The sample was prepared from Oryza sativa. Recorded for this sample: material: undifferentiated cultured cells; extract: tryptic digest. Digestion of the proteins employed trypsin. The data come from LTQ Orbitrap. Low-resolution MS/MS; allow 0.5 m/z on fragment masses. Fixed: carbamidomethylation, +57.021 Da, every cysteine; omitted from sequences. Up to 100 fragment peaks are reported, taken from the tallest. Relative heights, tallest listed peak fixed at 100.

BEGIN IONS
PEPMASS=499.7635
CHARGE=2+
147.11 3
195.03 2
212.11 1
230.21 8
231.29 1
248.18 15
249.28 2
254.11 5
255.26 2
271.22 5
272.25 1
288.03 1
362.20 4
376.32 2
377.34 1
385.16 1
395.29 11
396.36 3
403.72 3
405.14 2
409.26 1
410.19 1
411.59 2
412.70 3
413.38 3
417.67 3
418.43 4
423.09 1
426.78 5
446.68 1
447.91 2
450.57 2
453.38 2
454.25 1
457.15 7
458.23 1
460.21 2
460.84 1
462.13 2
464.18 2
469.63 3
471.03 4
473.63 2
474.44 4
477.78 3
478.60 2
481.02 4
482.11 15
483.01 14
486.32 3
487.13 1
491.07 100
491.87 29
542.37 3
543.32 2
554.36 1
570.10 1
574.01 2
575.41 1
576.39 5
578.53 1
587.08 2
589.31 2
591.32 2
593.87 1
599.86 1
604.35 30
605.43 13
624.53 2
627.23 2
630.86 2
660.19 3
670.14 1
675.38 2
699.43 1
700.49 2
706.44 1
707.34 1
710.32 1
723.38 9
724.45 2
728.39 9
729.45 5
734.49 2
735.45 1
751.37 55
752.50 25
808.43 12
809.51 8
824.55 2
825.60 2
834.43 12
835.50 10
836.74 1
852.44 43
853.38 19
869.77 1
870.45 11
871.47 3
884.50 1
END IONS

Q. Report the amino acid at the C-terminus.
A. K, lysine.

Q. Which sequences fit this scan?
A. NRWFFTK
Estimated confidence: very high, 99%

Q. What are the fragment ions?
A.
ion	m/z
y1	147.11
y2-H2O	230.21
y2	248.18
b2-NH3	254.11
b2	271.22
y3	395.29
y3 isotope	396.36
b3	457.15
b3 isotope	458.23
precursor-H2O^2+	491.07
y4	542.37
b4	604.35
b4 isotope	605.43
a5	723.38
y5	728.39
y5 isotope	729.45
b5	751.37
b5 isotope	752.50
b6-H2O	834.43
b6	852.44
b6 isotope	853.38